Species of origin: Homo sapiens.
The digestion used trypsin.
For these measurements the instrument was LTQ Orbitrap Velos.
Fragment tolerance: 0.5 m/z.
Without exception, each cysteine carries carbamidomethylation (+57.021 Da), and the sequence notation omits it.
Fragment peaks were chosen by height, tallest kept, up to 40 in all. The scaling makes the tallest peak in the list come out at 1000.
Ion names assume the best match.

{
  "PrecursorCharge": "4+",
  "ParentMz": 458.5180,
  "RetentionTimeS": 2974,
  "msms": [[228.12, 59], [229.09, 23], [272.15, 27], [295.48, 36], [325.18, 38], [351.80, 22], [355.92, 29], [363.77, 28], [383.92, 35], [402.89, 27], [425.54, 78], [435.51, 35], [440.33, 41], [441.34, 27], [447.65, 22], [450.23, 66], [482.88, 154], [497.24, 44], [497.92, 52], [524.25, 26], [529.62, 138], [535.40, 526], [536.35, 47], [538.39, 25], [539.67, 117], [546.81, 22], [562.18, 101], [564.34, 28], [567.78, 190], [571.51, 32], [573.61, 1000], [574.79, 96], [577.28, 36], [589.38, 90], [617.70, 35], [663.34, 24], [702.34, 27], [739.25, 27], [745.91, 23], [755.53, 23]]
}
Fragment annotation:
325.18,b3-NH3+
482.88,y9++ or b9-H2O++
529.62,b15+++ or y15-H2O+++
535.40,y15+++
539.67,y10++
573.61,y16+++
589.38,y6+
702.34,y7+
Peptide candidates:
1. INNVNKALDFIASKGVK (0.99)
Monoisotopic mass: 1830.0363 Da
Mass error: +3.6 ppm
Bond coverage: 5 of 16
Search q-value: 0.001
Protein's organism: Homo sapiens
Precursor neutral mass: 1830.043 Da